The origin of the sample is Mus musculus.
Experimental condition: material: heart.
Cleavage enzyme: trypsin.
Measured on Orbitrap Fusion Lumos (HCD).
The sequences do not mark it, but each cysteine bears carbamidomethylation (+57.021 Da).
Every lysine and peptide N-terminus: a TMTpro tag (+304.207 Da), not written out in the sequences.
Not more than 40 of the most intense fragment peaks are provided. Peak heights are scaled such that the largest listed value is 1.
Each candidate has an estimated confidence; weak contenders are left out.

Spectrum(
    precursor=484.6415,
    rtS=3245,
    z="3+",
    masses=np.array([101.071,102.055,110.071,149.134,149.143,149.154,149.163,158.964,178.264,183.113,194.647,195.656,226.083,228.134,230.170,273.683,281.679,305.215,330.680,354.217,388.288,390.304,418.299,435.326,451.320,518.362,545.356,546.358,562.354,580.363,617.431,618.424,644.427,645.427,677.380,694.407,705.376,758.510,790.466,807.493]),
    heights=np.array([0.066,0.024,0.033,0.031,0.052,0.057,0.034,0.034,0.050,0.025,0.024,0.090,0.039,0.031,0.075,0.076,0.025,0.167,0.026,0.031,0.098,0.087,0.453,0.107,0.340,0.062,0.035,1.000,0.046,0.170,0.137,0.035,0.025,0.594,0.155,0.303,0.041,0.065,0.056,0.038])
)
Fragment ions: {"imm Q": 101.071, "imm E": 102.055, "QV internal": 228.134, "y2-H2O^2": 281.679, "tag ion": 305.215, "a1": 390.304, "b1": 418.299, "y1": 451.320, "a2": 518.362, "b2": 546.358, "y2-H2O": 562.354, "y2": 580.363, "a3": 617.431, "b3": 645.427, "y3-NH3": 677.380, "y3": 694.407, "b4": 758.510, "y4-NH3": 790.466, "y4": 807.493}
Likeliest peptide: IQVLNEK, probability 99%
Formula: C53[13C]14H116N12[15N]4O18
Monoisotopic mass: 1450.9005 Da
Explained intensity: 79%
Taxon: Mus musculus
Order taken from the database: none